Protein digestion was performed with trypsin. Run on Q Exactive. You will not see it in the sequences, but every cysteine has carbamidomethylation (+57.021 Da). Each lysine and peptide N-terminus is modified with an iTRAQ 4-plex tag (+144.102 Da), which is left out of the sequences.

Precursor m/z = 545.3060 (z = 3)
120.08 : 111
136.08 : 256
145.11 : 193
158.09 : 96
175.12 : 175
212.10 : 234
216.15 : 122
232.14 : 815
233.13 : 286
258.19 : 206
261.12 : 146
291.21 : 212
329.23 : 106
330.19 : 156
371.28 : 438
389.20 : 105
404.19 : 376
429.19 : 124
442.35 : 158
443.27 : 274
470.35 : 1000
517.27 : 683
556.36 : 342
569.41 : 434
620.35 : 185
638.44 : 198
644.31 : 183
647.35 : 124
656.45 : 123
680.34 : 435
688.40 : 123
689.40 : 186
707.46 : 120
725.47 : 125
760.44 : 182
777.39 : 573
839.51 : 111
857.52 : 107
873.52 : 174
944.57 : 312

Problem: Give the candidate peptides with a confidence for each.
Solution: LLVVSSNPYLGDGR
Confidence in the match: 0.99

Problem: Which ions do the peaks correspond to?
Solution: 136.08: imm. Y, 145.11: intact tag, 158.09: y1-NH3, 175.12: y1, 212.10: internal NP, 232.14: y2, 233.13: internal PY-CO, 258.19: b1, 261.12: internal PY, 371.28: b2, 389.20: y7++, 404.19: y4, 442.35: a3, 470.35: b3, 517.27: y5, 569.41: b4, 638.44: b5-H2O, 656.45: b5, 680.34: y6, 725.47: b6-H2O, 777.39: y7, 839.51: b7-H2O, 857.52: b7

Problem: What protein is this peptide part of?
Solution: Maestro heat-like repeat-containing protein family member 1 (Mroh1, E0CZ22), residues 542 to 555.

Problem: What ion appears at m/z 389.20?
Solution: The signal at m/z 389.20 is annotated y7++: the last 7 residues (PYLGDGR), charge 2+.